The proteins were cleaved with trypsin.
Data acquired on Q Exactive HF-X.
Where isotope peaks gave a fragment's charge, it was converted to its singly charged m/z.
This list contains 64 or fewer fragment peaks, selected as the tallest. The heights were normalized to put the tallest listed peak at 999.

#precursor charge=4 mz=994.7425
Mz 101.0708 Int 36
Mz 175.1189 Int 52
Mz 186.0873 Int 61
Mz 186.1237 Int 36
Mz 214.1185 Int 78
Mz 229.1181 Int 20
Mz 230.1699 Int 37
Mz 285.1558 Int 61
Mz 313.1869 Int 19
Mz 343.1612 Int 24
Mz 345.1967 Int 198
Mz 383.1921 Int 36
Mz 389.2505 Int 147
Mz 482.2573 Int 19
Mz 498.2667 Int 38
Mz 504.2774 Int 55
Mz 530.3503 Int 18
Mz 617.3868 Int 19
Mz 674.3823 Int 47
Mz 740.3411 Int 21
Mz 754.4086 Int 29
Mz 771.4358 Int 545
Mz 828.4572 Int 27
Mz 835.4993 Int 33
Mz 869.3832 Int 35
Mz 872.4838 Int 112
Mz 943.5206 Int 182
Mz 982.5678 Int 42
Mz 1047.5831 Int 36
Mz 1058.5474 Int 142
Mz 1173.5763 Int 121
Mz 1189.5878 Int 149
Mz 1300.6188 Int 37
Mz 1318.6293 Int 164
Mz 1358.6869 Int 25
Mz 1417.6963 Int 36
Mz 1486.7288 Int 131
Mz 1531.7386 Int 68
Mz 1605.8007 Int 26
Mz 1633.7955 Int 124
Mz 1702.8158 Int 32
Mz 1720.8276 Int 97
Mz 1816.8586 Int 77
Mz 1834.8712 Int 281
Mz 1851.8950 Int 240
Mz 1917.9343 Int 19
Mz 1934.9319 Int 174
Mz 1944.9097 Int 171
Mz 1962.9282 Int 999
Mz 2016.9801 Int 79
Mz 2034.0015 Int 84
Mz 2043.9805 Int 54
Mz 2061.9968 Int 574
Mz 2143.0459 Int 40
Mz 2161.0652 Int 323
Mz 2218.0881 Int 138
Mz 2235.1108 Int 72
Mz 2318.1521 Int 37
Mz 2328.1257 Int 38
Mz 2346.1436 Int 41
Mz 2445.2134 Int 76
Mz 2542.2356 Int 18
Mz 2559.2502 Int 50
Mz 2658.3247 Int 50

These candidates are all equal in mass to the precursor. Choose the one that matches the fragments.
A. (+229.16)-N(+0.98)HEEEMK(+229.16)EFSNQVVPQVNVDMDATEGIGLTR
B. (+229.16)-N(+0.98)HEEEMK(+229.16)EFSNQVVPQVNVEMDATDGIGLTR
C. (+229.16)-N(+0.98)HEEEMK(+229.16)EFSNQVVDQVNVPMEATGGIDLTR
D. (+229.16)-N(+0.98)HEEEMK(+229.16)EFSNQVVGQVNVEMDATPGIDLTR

Pick D, (+229.16)-N(+0.98)HEEEMK(+229.16)EFSNQVVGQVNVEMDATPGIDLTR. The b and y ion matches total 13 for A, 13 for B, 16 for C and 29 for D.

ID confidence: 99%
What each peak is:
ion	m/z
b(12)	1962.9282
b(13)	2061.9968
y(7)	771.4358
b(14)	2161.0652
b(11)	1834.8712
b(1)	345.1967
y(9)	943.5206
a(12)	1934.9319
b(12)-18	1944.9097
y(12)	1318.6293
y(11)	1189.5878
y(3)	389.2505
y(10)	1058.5474
b(15)	2218.0881
b(8)	1486.7288
b(9)	1633.7955
b(16)^2	1173.5763
y(8)	872.4838
b(10)	1720.8276
a(13)	2034.0015
int. VN	214.1185
b(11)-18	1816.8586
b(17)	2445.2134
y(14)	1531.7386
int. VGQ	285.1558
int. GQ	186.0873
y(4)	504.2774
b(13)-18	2043.9805
y(1)	175.1189
b(18)	2559.2502
b(19)	2658.3247
y(6)	674.3823
b(16)	2346.1436
b(14)-18	2143.0459
b(16)-18	2328.1257
a(16)	2318.1521
whole tag	230.1699
y(12)-18	1300.6188
int. PGID	383.1921
y(3)-18^2	186.1237
Imm-Q	101.0708
y(13)	1417.6963
b(5)	869.3832
b(10)-18	1702.8158
y(7)-17	754.4086
a(9)	1605.8007
int. NVE	343.1612
b(4)	740.3411
int. VE	229.1181
b(2)	482.2573
int. VNV	313.1869
b(18)-17	2542.2356